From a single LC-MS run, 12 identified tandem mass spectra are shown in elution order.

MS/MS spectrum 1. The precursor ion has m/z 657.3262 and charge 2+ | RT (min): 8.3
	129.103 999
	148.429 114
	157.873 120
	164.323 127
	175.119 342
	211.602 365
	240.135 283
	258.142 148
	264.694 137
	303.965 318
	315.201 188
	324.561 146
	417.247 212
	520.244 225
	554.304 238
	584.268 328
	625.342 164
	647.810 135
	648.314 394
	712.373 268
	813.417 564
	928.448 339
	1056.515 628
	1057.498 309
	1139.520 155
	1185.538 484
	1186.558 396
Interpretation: KEQDTSAHLER - 99%
Fragment annotation:
175.119	y1
240.135	b2-H2O
258.142	b2
417.247	y3
520.244	y9-NH3++
554.304	y4
584.268	b5-H2O
625.342	y5
648.314	parent-H2O++
712.373	y6
813.417	y7
928.448	y8
1056.515	y9
1139.520	b10
1185.538	y10

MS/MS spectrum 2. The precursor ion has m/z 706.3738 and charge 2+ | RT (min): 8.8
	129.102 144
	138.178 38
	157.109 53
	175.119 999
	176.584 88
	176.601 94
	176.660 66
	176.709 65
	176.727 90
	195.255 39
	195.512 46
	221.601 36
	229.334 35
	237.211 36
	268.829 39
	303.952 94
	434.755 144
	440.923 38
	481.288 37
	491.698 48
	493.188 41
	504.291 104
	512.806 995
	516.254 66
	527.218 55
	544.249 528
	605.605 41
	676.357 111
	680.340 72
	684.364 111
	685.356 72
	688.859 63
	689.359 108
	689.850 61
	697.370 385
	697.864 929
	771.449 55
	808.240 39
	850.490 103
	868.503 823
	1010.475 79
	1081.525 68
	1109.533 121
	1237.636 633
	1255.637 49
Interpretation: ASNDRPPGTGGVKR - 90%
Fragment annotation:
157.109	y1-H2O
175.119	y1
434.755	y9++
504.291	y10-NH3++
512.806	y10++
516.254	a5
527.218	b5-NH3
544.249	b5
697.370	parent-H2O++
697.864	parent-NH3++
771.449	y8
850.490	y9-H2O
868.503	y9
1010.475	b11
1109.533	b12
1237.636	b13

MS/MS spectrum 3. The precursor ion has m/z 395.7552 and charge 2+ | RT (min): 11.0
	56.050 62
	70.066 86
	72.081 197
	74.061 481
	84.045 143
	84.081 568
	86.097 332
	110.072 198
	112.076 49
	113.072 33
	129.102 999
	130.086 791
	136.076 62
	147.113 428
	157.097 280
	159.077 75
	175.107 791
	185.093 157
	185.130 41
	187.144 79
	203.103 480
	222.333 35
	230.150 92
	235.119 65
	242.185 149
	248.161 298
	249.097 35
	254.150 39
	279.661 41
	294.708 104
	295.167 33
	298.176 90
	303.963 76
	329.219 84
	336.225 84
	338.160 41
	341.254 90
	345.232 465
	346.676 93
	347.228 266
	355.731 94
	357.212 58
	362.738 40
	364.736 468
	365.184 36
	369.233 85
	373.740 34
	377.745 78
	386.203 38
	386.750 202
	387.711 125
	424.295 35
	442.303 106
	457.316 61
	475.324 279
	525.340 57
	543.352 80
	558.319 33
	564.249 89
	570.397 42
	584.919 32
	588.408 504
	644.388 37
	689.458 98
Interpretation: TTLKVTK - 99%
Fragment annotation:
72.081	imm. V
74.061	a1
84.081	imm. K-NH3
86.097	imm. L/I
129.102	y1-H2O
130.086	y1-NH3
147.113	y1
175.107	a2
185.093	b2-H2O
203.103	b2
230.150	y2-H2O
242.185	internal-LK
248.161	y2
294.708	y5++
298.176	b3-H2O
329.219	y3-H2O
336.225	y6-H2O++
341.254	internal-LKV
345.232	y6++
347.228	y3
386.750	parent-H2O++
442.303	internal-TLKV
457.316	y4-H2O
475.324	y4
525.340	b5-H2O
543.352	b5
570.397	y5-H2O
588.408	y5
689.458	y6

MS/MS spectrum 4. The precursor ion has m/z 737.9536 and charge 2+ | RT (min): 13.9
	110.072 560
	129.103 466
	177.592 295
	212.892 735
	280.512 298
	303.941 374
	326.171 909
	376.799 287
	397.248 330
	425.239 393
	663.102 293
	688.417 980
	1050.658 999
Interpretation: VPEVPKKPVPEKK - 90%
Fragment annotation:
129.103	y1-H2O
326.171	b3
397.248	a4
425.239	b4
688.417	y12++
1050.658	y9

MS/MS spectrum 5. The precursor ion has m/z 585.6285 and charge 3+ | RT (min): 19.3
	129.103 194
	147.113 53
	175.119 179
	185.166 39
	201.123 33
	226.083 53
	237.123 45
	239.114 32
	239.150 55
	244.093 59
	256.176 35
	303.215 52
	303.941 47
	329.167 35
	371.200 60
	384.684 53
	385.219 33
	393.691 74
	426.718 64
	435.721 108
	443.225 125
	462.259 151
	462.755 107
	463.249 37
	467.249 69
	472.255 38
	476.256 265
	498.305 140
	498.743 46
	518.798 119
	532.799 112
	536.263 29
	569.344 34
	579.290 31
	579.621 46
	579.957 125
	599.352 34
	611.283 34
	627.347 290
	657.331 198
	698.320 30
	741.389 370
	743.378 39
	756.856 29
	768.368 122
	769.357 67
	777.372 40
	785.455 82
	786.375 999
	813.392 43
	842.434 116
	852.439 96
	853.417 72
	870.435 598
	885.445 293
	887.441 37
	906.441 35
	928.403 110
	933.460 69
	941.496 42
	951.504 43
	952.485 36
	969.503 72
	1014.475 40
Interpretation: HTYQLELESLHQEK - 90%
Fragment annotation:
129.103	y1-H2O
147.113	y1
239.114	b2
371.200	y6++
426.718	y7-H2O++
435.721	y7++
443.225	b7++
498.743	b8-H2O++
579.621	parent-H2O+++
579.957	parent-NH3+++
741.389	y6
853.417	y7-NH3
870.435	y7
885.445	b7
1014.475	b8

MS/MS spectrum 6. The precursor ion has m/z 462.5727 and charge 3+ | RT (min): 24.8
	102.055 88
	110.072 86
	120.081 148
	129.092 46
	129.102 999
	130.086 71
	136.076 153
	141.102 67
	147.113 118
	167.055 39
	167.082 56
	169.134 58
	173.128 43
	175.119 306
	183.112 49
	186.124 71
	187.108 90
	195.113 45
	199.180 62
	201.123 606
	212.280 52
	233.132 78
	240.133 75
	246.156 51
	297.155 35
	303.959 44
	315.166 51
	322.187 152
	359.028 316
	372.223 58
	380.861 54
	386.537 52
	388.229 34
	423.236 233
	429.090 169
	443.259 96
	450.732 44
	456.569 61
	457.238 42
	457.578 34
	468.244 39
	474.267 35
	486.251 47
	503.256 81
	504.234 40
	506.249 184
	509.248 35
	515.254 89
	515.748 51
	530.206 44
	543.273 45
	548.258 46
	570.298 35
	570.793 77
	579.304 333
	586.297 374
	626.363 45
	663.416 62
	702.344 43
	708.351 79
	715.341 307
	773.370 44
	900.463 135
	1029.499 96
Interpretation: DLKEGKEYTFR - 99%
Fragment annotation:
102.055	imm. E
120.081	imm. F
136.076	imm. Y
175.119	y1
186.124	internal-GK
201.123	a2
297.155	internal-KEG-H2O
315.166	internal-KEG
322.187	y2
386.537	y9+++
423.236	y3
443.259	internal-KEGK
450.732	y7++
456.569	parent-H2O+++
468.244	b4-H2O
486.251	b4
506.249	y8-H2O++
515.254	y8++
543.273	b5
570.298	y9-H2O++
570.793	y9-NH3++
579.304	y9++
586.297	y4
715.341	y5
900.463	y7
1029.499	y8

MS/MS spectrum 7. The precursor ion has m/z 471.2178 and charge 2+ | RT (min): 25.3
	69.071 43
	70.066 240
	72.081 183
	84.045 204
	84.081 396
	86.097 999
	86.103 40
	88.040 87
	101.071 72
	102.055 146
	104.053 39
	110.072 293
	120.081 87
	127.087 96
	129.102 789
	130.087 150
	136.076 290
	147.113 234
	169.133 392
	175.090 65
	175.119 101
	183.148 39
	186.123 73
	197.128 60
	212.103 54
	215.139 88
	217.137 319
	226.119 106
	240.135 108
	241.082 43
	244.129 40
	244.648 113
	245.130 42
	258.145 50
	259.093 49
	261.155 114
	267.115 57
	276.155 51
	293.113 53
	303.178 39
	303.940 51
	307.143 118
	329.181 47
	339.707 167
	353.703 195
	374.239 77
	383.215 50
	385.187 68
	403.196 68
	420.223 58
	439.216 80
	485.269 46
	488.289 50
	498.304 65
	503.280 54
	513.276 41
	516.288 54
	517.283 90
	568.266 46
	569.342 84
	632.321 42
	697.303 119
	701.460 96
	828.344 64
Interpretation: LMEEYEK - 99%
Fragment annotation:
84.045	imm. E-H2O
84.081	imm. K-NH3
86.097	imm. L/I
102.055	imm. E
104.053	imm. M
129.102	y1-H2O
130.087	y1-NH3
136.076	imm. Y
147.113	y1
217.137	a2
245.130	b2
258.145	y2-H2O
276.155	y2
439.216	y3
568.266	y4
697.303	y5
828.344	y6

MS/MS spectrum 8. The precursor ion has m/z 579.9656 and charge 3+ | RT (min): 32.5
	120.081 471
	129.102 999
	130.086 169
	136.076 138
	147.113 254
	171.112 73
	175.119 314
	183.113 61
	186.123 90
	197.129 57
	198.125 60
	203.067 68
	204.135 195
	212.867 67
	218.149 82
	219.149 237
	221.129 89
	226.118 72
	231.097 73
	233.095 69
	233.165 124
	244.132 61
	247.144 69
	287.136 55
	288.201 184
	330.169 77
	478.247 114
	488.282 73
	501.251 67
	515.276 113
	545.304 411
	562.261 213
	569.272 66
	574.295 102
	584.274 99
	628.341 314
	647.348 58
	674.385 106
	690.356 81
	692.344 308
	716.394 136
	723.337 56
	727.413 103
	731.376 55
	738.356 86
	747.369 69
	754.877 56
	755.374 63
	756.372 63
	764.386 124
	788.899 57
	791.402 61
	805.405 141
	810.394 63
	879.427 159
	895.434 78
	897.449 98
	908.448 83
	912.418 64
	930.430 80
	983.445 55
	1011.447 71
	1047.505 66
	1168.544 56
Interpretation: KTEVLC(+57.02)KDFENGIGK - 99%
Fragment annotation:
120.081	imm. F
129.102	y1-H2O
130.086	y1-NH3
147.113	y1
186.123	y2-H2O
204.135	y2
330.169	internal-TEV
488.282	y5
574.295	parent-NH3+++
584.274	y10++
690.356	y12++
731.376	b6
747.369	y7-NH3
754.877	y13++
755.374	y13++ iso1
764.386	y7
805.405	y14++
879.427	y8

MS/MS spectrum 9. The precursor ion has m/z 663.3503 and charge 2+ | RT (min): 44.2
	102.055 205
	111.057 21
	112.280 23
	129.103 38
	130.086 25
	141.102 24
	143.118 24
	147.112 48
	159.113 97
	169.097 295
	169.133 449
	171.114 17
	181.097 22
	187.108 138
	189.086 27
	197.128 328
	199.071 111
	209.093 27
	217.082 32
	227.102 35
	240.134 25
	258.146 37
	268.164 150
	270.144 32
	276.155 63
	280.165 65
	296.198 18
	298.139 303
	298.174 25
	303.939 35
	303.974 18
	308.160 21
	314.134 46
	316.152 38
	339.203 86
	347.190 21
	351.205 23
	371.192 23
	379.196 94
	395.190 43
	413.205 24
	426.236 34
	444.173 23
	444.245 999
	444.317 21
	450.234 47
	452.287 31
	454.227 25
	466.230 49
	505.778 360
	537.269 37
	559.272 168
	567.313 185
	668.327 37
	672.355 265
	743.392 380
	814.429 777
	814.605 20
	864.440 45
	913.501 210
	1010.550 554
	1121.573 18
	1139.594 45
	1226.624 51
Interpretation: VSEPVAALDPAEK - 99%
Fragment annotation:
102.055	imm. E
129.103	y1-H2O
130.086	y1-NH3
143.118	internal-VA-CO
147.112	y1
159.113	a2
169.097	b2-H2O
169.133	internal-PV-CO
171.114	internal-VA
187.108	b2
189.086	internal-SE-CO
197.128	internal-PV
199.071	internal-SE-H2O
209.093	internal-EP-H2O
217.082	internal-SE
227.102	internal-EP
258.146	y2-H2O
268.164	internal-PVA
276.155	y2
298.139	b3-H2O
314.134	internal-SEP
316.152	b3
339.203	internal-PVAA
347.190	y3
371.192	internal-AALD
395.190	b4-H2O
413.205	b4
426.236	y4-H2O
444.245	y4
452.287	internal-PVAAL
505.778	y10++
559.272	y5
567.313	internal-PVAALD
672.355	y6
743.392	y7
814.429	y8
864.440	b9-H2O
913.501	y9
1010.550	y10
1121.573	y11-H2O
1139.594	y11
1226.624	y12

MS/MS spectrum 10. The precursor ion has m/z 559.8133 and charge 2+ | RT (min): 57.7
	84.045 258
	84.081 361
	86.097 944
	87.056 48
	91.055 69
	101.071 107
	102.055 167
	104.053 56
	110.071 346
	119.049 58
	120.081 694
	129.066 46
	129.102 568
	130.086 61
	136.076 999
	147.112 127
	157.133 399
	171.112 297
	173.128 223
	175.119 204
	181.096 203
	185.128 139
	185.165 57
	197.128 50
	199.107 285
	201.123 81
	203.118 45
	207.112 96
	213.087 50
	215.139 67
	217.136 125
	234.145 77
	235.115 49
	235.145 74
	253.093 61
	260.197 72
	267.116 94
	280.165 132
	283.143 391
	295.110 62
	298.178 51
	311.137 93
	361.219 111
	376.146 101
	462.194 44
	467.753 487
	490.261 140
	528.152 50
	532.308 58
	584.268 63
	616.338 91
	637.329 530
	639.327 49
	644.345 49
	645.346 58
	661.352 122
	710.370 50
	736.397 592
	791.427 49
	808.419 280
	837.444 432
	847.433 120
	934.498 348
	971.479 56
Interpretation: ALPTVFESVR - 99%
Fragment annotation:
84.045	imm. E-H2O
86.097	imm. L/I
102.055	imm. E
120.081	imm. F
157.133	a2
171.112	internal-PT-CO
173.128	internal-TV-CO
175.119	y1
181.096	internal-PT-H2O
185.128	b2
199.107	internal-PT
201.123	internal-TV
280.165	internal-PTV-H2O
298.178	internal-PTV
361.219	y3
467.753	y8++
490.261	y4
637.329	y5
736.397	y6
837.444	y7
934.498	y8

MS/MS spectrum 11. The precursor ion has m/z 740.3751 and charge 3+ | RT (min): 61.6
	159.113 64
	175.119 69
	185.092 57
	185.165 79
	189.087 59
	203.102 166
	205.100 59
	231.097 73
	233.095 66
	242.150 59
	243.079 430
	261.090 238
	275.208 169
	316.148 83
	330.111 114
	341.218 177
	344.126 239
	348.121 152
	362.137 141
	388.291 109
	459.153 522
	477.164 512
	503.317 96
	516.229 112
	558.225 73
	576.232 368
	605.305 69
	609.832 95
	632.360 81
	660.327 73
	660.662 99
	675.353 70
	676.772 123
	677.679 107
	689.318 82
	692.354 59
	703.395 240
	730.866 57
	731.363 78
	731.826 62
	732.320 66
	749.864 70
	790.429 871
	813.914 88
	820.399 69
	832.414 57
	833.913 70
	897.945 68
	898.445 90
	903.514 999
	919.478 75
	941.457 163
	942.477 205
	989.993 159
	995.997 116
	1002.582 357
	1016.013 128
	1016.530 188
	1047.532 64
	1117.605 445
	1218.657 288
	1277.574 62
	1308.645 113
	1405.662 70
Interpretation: TSFGSLKDEDRIFTNLYGR - 90%
Fragment annotation:
175.119	y1
189.087	b2
605.305	y5-NH3
677.679	y17+++
692.354	y11++
749.864	y12++
813.914	y13++
942.477	y16++
1016.013	y17++

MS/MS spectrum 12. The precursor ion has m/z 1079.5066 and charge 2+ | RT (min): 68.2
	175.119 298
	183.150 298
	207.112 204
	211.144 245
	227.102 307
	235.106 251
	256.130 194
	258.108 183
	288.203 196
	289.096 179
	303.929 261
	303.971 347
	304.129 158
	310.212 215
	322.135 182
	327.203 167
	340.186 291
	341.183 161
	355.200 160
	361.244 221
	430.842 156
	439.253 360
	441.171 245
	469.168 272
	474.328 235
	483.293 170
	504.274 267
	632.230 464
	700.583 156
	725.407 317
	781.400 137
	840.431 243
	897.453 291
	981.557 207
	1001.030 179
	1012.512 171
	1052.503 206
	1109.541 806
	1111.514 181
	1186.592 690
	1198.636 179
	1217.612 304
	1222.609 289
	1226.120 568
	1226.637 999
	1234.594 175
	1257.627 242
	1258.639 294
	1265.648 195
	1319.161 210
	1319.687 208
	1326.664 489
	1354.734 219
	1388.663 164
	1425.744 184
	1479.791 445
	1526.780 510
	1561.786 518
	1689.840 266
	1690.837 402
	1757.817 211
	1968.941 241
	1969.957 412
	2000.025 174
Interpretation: TDDHYTVETDSFSSVLTIK - 90%
Fragment annotation:
361.244	y3
441.171	a4
469.168	b4
474.328	y4
632.230	b5
981.557	y9
1326.664	y12
1425.744	y13
1526.780	y14
1689.840	y15
1690.837	y15 iso1

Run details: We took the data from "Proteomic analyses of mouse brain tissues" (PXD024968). The sample analysed here came from Mus musculus. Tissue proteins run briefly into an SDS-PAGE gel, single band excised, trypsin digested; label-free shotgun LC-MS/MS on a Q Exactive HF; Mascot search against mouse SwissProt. Digestion of the proteins employed trypsin. MS2 spectra: HCD, acquired on Q Exactive HF.